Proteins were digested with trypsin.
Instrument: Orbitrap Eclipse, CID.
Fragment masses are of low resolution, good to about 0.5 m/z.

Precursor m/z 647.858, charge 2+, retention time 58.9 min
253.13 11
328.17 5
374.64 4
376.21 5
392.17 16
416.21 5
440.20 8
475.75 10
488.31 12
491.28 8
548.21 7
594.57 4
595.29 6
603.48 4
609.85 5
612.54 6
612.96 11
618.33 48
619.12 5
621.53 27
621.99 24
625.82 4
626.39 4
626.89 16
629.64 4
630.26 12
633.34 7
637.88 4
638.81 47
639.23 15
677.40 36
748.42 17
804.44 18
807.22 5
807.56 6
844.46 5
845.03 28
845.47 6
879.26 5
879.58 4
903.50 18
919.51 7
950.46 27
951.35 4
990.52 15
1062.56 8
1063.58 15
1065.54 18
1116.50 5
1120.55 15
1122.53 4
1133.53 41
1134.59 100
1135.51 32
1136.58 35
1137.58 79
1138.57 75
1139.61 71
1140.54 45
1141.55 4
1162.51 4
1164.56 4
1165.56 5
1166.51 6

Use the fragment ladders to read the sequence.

Precursor neutral mass is 1293.701 Da (m/z 647.858, charge state 2+).

From a start of water plus a proton (19.018), the y ions read from the C-terminal end:
y ion 416.21: +397.19 = residues left unassigned
y ion 618.33: +202.12 = a gap that fits A + M, or D + S, or T + T (order open)
y ion 804.44: +186.11 = a gap that fits W, or A + D, or E + G, or S + V (order open)
y ion 903.50: +99.06 = V
Gap from the last y ion to MH+: 391.21 = S with the terminal +304.21

b ions in order from the N-terminus, measured from a proton (1.007):
b1 392.17: +391.16 = S with the terminal +304.21
b2 491.28: +99.11 = V
b3 548.21: +56.93 = G
b4 677.40: +129.19 = E
b5 748.42: +71.02 = A
b6 879.58: +131.16 = M
b7 950.46: +70.88 = A
b8 1063.58: +113.12 = L/I
b9 1120.55: +56.97 = G
Step from the final b ion to the whole peptide (MH+ - H2O): 156.15 = R

With a calculated mass of 1293.704 Da, [+304.2071]-SVGEAMAIGR is the matched peptide. The masses do not tell L from I, so that choice is not read from the ladders.

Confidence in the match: 0.99
Peak labels: 328.17 y_3-NH3+, 392.17 b_1+, 416.21 y_4+, 491.28 b_2+, 548.21 b_3+, 618.33 y_6+, 638.81 parent-H2O++, 677.40 b_4+, 748.42 b_5+, 804.44 y_8+, 879.58 b_6+, 903.50 y_9+, 950.46 b_7+, 951.35 b_7+ isotope, 1063.58 b_8+, 1120.55 b_9+